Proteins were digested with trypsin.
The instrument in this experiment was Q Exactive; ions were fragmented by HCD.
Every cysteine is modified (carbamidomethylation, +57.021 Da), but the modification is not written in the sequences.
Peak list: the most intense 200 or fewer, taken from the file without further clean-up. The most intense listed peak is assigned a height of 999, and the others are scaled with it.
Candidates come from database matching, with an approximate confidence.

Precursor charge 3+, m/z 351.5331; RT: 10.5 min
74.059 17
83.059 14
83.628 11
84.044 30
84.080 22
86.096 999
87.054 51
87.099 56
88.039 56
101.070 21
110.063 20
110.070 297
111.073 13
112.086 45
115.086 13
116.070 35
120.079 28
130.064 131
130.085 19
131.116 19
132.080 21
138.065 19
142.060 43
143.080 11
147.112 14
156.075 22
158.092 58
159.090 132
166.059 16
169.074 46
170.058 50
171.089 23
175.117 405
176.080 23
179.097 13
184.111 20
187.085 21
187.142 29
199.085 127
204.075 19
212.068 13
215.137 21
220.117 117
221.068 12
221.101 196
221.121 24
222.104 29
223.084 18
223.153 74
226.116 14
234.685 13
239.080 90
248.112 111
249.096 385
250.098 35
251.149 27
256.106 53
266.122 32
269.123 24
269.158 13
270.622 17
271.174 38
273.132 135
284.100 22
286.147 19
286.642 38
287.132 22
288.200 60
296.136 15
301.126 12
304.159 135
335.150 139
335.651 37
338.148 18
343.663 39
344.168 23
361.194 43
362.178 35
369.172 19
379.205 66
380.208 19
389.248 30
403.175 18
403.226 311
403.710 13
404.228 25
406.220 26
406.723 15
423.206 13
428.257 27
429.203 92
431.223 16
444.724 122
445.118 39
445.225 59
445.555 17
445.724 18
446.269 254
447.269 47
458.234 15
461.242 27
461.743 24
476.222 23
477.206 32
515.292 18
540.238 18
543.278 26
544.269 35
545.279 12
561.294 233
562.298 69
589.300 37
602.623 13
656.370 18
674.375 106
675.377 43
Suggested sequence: LQHIN[+0.9840]GTIR
Probability: 99%
PTMs: deamidation on N5; Stretches of unproven order: L1-Q2
Fragment ions:
  74.059 immonium T
  84.044 immonium Q-NH3
  86.096 immonium L/I
  87.099 immonium L/I iso1
  101.070 immonium Q
  110.070 immonium H
  111.073 immonium H iso1
  112.086 immonium R-NH3
  158.092 y1-NH3
  175.117 y1
  187.142 int TI-CO
  215.137 int TI
  223.153 int HI-CO
  251.149 int HI
  266.122 int QH
  271.174 y2-NH3
  288.200 y2
  304.159 b5++
  361.194 b3-H2O
  362.178 b3-NH3
  379.205 b3
  380.208 b3 iso1
  389.248 y3
  406.220 y7++
  406.723 y7++ iso1
  428.257 y4-H2O
  431.223 b8-NH3++
  446.269 y4
  447.269 y4 iso1
  461.242 y8-H2O++
  461.743 y8-H2O++ iso1
  543.278 y5-H2O
  544.269 y5-NH3
  561.294 y5
  562.298 y5 iso1
  589.300 b5-H2O
  656.370 y6-H2O
  674.375 y6
  675.377 y6 iso1